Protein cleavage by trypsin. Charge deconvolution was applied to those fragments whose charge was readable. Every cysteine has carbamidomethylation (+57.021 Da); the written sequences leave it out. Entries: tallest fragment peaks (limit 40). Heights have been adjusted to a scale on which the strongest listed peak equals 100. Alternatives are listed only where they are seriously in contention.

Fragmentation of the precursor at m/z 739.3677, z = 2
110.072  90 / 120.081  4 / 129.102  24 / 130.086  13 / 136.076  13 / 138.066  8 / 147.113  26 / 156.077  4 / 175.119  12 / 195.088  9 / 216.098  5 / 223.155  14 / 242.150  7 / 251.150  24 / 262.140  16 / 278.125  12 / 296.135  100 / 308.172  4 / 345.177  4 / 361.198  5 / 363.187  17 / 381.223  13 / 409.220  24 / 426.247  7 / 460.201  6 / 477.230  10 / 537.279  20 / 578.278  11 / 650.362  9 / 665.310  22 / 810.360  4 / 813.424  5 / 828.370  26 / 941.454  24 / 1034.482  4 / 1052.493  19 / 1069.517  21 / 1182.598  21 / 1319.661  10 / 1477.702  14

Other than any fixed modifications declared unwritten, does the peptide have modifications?
Negative.

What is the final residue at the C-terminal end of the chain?
Lysine, K.

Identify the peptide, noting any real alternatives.
TGHLQLYSTNTDK (prob. 99%)

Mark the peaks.
m/z 110.072: immonium H
m/z 129.102: y1-H2O
m/z 130.086: y1-NH3
m/z 136.076: immonium Y
m/z 147.113: y1
m/z 195.088: GH internal
m/z 216.098: TN internal
m/z 223.155: HL-CO internal
m/z 242.150: LQ internal
m/z 251.150: HL internal
m/z 262.140: y2
m/z 278.125: b3-H2O
m/z 296.135: b3
m/z 308.172: GHL internal
m/z 345.177: y3-H2O
m/z 363.187: y3
m/z 381.223: a4
m/z 409.220: b4
m/z 460.201: y4-NH3
m/z 477.230: y4
m/z 537.279: b5
m/z 578.278: y5
m/z 650.362: b6
m/z 665.310: y6
m/z 810.360: y7-H2O
m/z 813.424: b7
m/z 828.370: y7
m/z 941.454: y8
m/z 1052.493: y9-NH3
m/z 1069.517: y9
m/z 1182.598: y10
m/z 1319.661: y11

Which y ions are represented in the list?
y1, y2, y3, y4, y5, y6, y7, y8, y9, y10 and y11.